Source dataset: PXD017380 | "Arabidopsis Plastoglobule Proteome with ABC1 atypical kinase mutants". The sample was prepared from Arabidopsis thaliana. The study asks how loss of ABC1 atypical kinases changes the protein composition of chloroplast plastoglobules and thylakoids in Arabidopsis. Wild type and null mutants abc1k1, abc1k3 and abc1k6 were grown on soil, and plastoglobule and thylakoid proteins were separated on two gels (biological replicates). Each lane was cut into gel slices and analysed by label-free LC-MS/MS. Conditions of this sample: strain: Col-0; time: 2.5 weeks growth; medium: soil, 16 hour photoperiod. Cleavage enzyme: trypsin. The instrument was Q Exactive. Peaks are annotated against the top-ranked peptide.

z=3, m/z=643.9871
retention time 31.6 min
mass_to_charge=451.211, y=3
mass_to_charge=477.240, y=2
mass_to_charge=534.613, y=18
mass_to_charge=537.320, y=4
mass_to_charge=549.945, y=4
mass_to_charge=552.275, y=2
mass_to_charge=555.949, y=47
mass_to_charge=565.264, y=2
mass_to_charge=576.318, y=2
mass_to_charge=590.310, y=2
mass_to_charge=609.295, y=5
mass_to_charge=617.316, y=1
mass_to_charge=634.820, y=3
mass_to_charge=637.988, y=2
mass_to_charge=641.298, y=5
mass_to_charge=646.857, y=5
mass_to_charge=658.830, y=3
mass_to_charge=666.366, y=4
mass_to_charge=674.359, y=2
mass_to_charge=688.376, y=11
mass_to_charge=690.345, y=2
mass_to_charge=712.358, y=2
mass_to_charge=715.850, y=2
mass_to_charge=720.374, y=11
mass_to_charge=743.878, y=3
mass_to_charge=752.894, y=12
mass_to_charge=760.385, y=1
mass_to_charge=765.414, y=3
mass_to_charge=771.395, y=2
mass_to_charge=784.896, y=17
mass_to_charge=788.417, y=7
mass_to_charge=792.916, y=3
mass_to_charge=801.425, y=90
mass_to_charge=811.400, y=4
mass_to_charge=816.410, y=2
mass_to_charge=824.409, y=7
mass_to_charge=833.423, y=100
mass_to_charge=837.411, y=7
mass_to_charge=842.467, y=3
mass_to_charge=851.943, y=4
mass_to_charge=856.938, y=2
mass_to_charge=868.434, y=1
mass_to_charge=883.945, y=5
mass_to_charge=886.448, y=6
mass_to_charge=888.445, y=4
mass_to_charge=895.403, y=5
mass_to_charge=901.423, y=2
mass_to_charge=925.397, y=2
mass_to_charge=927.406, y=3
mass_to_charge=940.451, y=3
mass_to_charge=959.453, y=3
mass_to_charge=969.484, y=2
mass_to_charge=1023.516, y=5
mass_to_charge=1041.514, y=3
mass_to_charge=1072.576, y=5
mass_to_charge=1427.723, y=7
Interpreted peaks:
537.320  y4
666.366  y5
1023.516  y8
590.310  y9^2+
646.857  y10^2+
720.374  y11^2+
784.896  y12^2+
833.423  y13^2+
555.949  y13^3+
883.945  y14^2+
688.376  y11-CH4SO^2+
752.894  y12-CH4SO^2+
801.425  y13-CH4SO^2+
824.409  y13-H2O^2+
851.943  y14-CH4SO^2+
637.988  precursor-H2O^3+
Best candidate: YTPEM[Oxidation]LREEVEAYKR, confident, 99%
Modifications: oxidation on M5; Mass error: +4.8 ppm; Intensity explained: 70%; Source protein: Adenylosuccinate synthetase, chloroplastic (PURA, Q96529); Position in protein: 243-257; Protein's organism: Arabidopsis thaliana